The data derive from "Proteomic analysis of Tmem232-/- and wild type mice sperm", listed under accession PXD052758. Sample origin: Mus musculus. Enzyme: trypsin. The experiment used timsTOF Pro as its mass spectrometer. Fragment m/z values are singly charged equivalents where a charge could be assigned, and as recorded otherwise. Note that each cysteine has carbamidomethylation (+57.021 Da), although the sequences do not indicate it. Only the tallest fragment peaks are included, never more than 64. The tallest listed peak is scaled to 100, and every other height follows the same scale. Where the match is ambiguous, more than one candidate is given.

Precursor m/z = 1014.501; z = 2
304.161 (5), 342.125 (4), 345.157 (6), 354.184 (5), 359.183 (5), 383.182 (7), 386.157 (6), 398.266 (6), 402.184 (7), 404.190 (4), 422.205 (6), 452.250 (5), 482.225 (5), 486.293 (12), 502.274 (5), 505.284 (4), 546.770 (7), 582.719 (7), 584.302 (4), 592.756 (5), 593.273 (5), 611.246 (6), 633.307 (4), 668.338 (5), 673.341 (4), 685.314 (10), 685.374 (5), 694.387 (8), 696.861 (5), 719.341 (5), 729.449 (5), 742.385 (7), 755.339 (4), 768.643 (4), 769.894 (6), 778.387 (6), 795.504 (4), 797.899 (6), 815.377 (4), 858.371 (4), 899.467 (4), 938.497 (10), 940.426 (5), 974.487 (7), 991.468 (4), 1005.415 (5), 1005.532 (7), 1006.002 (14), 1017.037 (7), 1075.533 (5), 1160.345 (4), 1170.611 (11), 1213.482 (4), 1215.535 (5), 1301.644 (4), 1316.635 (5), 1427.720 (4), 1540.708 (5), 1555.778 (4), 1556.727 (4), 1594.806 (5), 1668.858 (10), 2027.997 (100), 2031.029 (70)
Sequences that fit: {"ETELQQEFDITHAPELK": "good, 90%"}
PTMs: none | Calculated mass: 2026.9848 Da | Bond coverage: 7 of 16 | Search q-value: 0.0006 | Source protein: Protein disulfide-isomerase-like protein of the testis (Pdilt, Q9DAN1) | Protein positions: 103-119 | Protein's organism: Mus musculus | Stretches of unproven order: E1-T2, Q6-E7, F8-T11, H12-A13, P14-K17
Fragment assignments: b3-H2O+ at 342.13; y4+ at 486.29; y6+ at 694.39; y13++ at 778.39; b7+ at 858.37; y15++ at 899.47; y9-H2O+ at 1005.53; parent-NH3++ at 1006.00; y10+ at 1170.61; b10-H2O+ at 1215.54; y12+ at 1427.72; y13+ at 1555.78; y14+ at 1668.86; parent+ at 2028.00